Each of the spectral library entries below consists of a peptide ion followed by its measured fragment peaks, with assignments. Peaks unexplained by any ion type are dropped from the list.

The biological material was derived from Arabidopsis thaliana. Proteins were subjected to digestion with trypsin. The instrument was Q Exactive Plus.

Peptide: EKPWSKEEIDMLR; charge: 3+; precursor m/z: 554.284
240.13 | 100 = b2-H2O / 702.35 | 70 = y11(2+) / 1120.57 | 62 = y9 / 159.09 | 55 = Imm-W / 905.44 | 51 = y7 / 534.27 | 45 = y4 / 175.12 | 42 = y1 / 419.24 | 31 = y3 /
776.40 | 24 = y6 / 1033.53 | 22 = y8 / 653.83 | 21 = y10(2+) / 647.35 | 20 = y5 / 371.17 | 16 = int PWS / 560.79 | 15 = y9(2+)
Assignment confidence: very strong, 99%

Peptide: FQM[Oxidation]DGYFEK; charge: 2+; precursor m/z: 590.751
120.08 | 100 = Imm-F / 905.37 | 21 = y7 / 841.37 | 20 = y7-CH4SO / 147.11 | 19 = y1 / 276.13 | 15 = b2 / 758.34 | 14 = y6 / 129.10 | 14 = y1-H2O / 423.22 | 13 = y3 /
130.09 | 11 = y1-NH3 / 136.08 | 10 = Imm-Y / 643.31 | 9 = y5 / 259.11 | 9 = b2-NH3 / 84.08 | 8 = Imm-K-NH3 / 508.22 | 7 = y8-H2O(2+) / 258.14 | 6 = y2-H2O / 276.16 | 5 = y2 /
508.71 | 5 = y8-NH3(2+) / 84.04 | 5 = Imm-E-H2O / 102.05 | 5 = Imm-E
Assignment confidence: very strong, 99%

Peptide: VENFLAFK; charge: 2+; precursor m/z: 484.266
72.08 | 100 = Imm-V / 86.10 | 44 = Imm-L/I / 201.12 | 36 = a2 / 120.08 | 32 = Imm-F / 739.41 | 19 = y6 / 229.12 | 16 = b2 / 102.06 | 14 = Imm-E / 129.10 | 14 = y1-H2O /
147.11 | 13 = y1 / 294.18 | 12 = y2 / 868.46 | 12 = y7 / 365.22 | 11 = y3 / 84.08 | 10 = Imm-K-NH3 / 478.30 | 7 = y4 / 375.20 | 7 = int NFL / 446.24 | 6 = int NFLA /
262.12 | 6 = int NF / 130.09 | 6 = y1-NH3 / 84.04 | 4 = Imm-E-H2O / 625.37 | 4 = y5 / 234.12 | 3 = int NF-CO
Assignment confidence: very strong, 99%